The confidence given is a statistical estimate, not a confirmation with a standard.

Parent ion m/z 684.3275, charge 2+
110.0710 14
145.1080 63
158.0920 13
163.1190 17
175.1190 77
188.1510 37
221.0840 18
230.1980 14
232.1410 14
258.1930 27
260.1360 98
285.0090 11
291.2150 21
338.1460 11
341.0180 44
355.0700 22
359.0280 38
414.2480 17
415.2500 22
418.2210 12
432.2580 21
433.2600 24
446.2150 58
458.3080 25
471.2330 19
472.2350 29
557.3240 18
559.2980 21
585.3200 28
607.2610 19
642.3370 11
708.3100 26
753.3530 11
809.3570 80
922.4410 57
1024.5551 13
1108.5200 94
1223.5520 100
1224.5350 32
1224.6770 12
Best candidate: [+144.1021]-N[+0.9840]WITTGC[+57.0215]SQR
Match confidence: 99%
Also possible: none
PTMs: an iTRAQ 4-plex tag on the N-terminus, deamidation on N1 and carbamidomethylation on C7; Formula: C54[13C]3H90N17[15N]O19S; Monoisotopic mass: 1366.6421 Da; Mass error: -1.2 ppm; Explained intensity: 50%; Bonds covered: 6 of 9; Precursor neutral mass: 1366.640 Da
Peak annotations: 175.12 y1 | 607.26 y5 | 708.31 y6 | 809.36 y7 | 922.44 y8 | 1108.52 y9 | 260.14 b1 | 446.22 b2 | 559.30 b3 | 158.09 y1-NH3 | 642.34 b4-H2O | 232.14 a1 | 418.22 a2 | 145.11 intact tag

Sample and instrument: Biological source: Mus musculus. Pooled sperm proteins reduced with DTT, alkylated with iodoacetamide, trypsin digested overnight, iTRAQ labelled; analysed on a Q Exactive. For digestion, trypsin was used. The instrument used was Q Exactive.